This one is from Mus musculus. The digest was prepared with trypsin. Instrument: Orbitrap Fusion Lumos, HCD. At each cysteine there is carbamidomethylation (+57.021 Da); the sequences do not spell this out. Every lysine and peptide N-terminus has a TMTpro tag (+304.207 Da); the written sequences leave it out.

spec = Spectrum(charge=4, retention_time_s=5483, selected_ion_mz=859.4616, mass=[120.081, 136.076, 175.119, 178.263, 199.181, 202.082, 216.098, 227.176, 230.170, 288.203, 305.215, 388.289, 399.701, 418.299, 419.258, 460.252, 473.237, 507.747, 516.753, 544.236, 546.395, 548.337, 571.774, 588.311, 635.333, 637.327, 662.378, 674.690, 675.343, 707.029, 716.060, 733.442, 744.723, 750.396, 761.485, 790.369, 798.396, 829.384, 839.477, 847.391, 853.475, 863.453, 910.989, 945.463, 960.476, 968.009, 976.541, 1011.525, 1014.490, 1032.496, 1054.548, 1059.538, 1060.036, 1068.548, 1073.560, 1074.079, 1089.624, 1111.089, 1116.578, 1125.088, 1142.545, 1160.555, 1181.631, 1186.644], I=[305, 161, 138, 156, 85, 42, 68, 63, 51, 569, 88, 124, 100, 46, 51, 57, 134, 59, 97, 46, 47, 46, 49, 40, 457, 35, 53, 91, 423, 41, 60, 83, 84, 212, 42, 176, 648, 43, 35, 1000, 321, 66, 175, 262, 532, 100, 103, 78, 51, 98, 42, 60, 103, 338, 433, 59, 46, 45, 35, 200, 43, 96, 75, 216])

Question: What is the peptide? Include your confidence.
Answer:
1. NTDYFSQLKDNSNIILLGDSQGDLR (99%)

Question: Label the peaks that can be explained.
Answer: 847.391 (y8) | 798.396 (b4) | 288.203 (y2) | 960.476 (y9) | 635.333 (b3) | 1073.560 (y10) | 675.343 (y6) | 1068.548 (b13 2+) | 853.475 (b9 2+) | 120.081 (imm. F) | 945.463 (b5) | 1186.644 (y11) | 1125.088 (b14 2+) | 790.369 (y7) | 910.989 (b10 2+) | 136.076 (imm. Y) | 175.119 (y1) | 1060.036 (b13-NH3 2+) | 968.009 (b11 2+) | 1032.496 (b6) | 1160.555 (b7) | 305.215 (intact tag) | 199.181 (internal II-CO) | 1011.525 (b12 2+) | 1181.631 (b15 2+) | 216.098 (internal SQ) | 227.176 (internal II) | 1059.538 (b13-H2O 2+) | 460.252 (y4) | 662.378 (internal KDN) | 419.258 (b1) | 1014.490 (b6-H2O) | 546.395 (internal LK) | 548.337 (internal KD) | 1142.545 (b7-H2O) | 829.384 (y8-H2O) | 761.485 (internal SQLK) | 202.082 (internal NS) | 588.311 (y5) | 1116.578 (b14-NH3 2+)

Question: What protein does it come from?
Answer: Cytosolic 5'-nucleotidase 3A (Nt5c3a, Q9D020), residues 254 to 278.

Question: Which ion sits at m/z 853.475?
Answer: The identity of the m/z 853.475 peak is b9 2+: the first 9 residues (NTDYFSQLK), charge 2+.

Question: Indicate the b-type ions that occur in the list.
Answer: b1, b3, b4, b5, b6, b7, b9, b10, b11, b12, b13, b14 and b15.

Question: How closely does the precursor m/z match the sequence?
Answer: Calc. m/z 859.4566, error +5.8 ppm.